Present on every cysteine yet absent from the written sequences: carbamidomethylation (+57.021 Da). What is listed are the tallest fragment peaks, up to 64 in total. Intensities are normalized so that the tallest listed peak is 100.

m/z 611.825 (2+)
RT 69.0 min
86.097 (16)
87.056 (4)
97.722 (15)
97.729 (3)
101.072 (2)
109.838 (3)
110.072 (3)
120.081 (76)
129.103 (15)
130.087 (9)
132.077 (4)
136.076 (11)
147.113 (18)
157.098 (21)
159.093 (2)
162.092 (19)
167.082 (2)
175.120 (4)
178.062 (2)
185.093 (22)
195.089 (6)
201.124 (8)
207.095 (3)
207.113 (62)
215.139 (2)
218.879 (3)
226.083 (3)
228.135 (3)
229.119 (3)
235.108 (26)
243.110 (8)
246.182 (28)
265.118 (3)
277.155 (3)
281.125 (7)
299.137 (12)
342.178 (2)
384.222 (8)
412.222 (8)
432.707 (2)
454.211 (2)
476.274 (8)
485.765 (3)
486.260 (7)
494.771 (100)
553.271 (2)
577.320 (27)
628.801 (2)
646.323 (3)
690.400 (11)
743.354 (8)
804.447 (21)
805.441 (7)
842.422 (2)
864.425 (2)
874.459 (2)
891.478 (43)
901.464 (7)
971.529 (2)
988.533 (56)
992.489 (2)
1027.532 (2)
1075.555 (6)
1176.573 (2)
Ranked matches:
- FSPSNITTEVK 99%
Calculated monoisotopic mass: 1221.6241 Da
Share of listed intensity explained: 80%
Bond coverage: 8 of 10
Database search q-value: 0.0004
Observed mass: 1221.635 Da
Peak assignments: imm L/I (86.097); imm N (87.056); imm F (120.081); y1-H2O (129.103); y1-NH3 (130.087); y1 (147.113); int. SP-CO (157.098); int. SP-H2O (167.082); int. SP (185.093); int. EV-CO (201.124); a2 (207.113); int. IT (215.139); int. NI (228.135); int. EV (229.119); b2 (235.108); y2 (246.182); int. PSN-H2O (281.125); int. PSN (299.137); int. PSNI (412.222); y4 (476.274); y9-H2O++ (485.765); y9-NH3++ (486.260); y9++ (494.771); y5 (577.320); b6 (646.323); y6 (690.400); y7 (804.447); y8-NH3 (874.459); y8 (891.478); y9 (988.533)

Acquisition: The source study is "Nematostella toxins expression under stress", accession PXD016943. Sample: Nematostella vectensis. The sample: material: whole polyps (3 females pooled); strain: North Carolina population; treatment: control (20 °C, normal conditions). Proteolysis was carried out with trypsin. Fragmentation by HCD; spectra measured on Q Exactive.